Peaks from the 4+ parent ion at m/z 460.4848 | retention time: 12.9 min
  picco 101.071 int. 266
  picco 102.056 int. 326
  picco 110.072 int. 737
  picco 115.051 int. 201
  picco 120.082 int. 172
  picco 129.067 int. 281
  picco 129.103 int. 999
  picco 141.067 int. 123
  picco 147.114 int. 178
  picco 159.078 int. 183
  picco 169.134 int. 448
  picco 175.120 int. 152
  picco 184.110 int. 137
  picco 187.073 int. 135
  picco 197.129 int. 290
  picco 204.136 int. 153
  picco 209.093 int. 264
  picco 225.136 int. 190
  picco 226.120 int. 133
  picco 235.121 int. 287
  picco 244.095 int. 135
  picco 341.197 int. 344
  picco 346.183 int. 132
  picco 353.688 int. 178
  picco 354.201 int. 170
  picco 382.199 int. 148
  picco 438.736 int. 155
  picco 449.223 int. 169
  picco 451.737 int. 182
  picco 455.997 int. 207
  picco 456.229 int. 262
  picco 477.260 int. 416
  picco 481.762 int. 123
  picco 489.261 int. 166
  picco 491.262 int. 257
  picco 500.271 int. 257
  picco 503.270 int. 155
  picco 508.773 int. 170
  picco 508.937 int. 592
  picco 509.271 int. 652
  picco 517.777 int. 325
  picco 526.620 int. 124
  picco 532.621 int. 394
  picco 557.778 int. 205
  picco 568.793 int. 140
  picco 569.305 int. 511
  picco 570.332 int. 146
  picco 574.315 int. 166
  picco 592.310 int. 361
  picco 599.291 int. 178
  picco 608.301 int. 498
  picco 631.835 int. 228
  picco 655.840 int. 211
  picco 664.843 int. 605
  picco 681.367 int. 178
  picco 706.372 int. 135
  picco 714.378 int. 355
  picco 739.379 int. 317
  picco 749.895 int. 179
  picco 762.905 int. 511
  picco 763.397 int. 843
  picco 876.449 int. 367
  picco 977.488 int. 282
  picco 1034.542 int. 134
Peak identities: 175.120 = y1 +R | 491.262 = y5 | 592.310 = y6 +T | 739.379 = y7 +F | 977.488 = y9 +TH | 557.778 = y10(2+) +H | 608.301 = y11(2+) +T | 664.843 = y12(2+) +I | 714.378 = y13(2+) +V | 762.905 = y14(2+) +P | 508.937 = y14(3+) | 129.067 = b2 +AG | 599.291 = y11-H2O(2+) | 655.840 = y12-H2O(2+) | 101.071 = a2 | 456.229 = parent-NH3(4+) | 244.095 = internal-GGE | 102.056 = imm(E) | 110.072 = imm(H) | 120.082 = imm(F) | 509.271 = y14(3+) 13C
Peptide: AGGEPVITHTHFTGTGTR
Probability correct: 0.99
Modifications: none | Error: +1.6 ppm | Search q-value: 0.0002 | Residues whose order the peaks leave open: A1-G2, G3-E4, T10-H11, G14-T17
Likely co-fragmented peptide: NKPHVNIGTIGHIDHGK (4+), giving 147.114 = y1 | 204.136 = y2 | 341.197 = y3 | 477.260 = b4 | 569.305 = y5 | 706.372 = y6 | 1034.542 = y10

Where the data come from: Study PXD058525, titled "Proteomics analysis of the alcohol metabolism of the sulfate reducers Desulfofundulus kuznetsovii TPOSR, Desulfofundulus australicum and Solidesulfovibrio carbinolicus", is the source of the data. Sample conditions: material: cells; genotype: wild type; treatment: electron donor: ethanol; dose: 20 mM; medium: sulfate basal medium with cobalt and vitamin B12; time: mid-exponential phase. Protein digestion was performed with trypsin. Setup: Orbitrap Exploris 480, HCD.